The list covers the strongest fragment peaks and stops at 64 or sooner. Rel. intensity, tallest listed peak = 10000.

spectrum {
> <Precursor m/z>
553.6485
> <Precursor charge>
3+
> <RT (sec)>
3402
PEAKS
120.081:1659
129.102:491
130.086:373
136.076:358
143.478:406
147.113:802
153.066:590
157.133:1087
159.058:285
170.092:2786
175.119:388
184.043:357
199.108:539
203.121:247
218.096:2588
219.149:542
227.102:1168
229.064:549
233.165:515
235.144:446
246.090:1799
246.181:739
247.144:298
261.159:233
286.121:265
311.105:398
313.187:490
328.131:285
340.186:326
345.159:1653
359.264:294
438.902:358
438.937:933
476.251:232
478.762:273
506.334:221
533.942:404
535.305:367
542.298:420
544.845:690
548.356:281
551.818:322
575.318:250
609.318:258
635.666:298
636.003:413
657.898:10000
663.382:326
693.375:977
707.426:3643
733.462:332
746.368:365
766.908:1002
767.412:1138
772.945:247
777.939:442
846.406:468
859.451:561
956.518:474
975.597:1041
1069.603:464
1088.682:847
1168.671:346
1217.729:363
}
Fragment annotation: {"y1": 147.113, "y2": 246.181, "y3": 359.264, "y4": 506.334, "y6": 733.462, "y8": 975.597, "y9": 1088.682, "y9 2+": 544.845, "y10": 1217.729, "y11 2+": 657.898, "y12 2+": 707.426, "y13 2+": 772.945, "b2": 246.090, "b3": 345.159, "y1-H2O": 129.102, "y1-NH3": 130.086, "b2-NH3": 229.064, "b3-NH3": 328.131, "a2": 218.096, "PE-CO internal": 199.108, "PE internal": 227.102, "LF-CO internal": 233.165, "LF internal": 261.159, "PEI internal": 340.186, "F immonium": 120.081}
Call: NMVPEIGK[+57.0215]NLFLVK, 0.75

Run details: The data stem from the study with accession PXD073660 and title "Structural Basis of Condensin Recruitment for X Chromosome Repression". The sample under study is from Caenorhabditis elegans. Recorded for this sample: treatment: BS3 cross-linking; dose: 0.5 mM BS3; extract: in-gel trypsin digest of cross-linked bands. Enzyme: trypsin. These spectra were measured on Orbitrap Ascend.